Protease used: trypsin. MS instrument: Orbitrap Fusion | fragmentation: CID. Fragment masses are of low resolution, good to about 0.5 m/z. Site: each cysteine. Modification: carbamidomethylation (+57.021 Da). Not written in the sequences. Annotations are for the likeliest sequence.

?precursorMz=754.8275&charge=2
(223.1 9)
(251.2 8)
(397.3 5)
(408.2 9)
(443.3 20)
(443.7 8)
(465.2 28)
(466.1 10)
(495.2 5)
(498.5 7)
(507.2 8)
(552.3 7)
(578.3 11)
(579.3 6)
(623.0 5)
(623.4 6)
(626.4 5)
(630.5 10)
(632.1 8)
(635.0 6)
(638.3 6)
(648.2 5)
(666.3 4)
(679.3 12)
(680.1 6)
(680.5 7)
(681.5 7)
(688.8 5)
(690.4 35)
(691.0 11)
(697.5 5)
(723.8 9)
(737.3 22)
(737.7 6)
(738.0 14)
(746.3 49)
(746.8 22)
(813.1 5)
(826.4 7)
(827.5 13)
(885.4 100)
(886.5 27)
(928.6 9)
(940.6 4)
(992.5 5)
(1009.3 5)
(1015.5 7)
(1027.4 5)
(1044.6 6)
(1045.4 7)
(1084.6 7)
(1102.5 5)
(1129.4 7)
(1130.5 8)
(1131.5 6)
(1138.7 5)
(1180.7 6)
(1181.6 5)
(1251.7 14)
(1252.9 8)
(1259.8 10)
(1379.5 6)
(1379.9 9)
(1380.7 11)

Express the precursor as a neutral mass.
Evaluating 2 × (m/z − 1.00728) gives 1507.640 Da.

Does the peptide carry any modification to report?
No, there is none to report.

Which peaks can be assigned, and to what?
[(408.2, "y3 +TCK"), (465.2, "y4 +G"), (578.3, "y5 +L"), (679.3, "y6 +T"), (826.4, "y7 +F"), (1129.4, "y10 +DST"), (251.2, "b2 +SY"), (495.2, "b4 +ED"), (1044.6, "b9"), (1027.4, "b9-NH3"), (223.1, "a2"), (746.3, "parent-H2O²⁺"), (466.1, "y4 M+1"), (680.1, "y6 M+1")]

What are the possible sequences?
SYEDSTFTLGTCK (confidence 99%)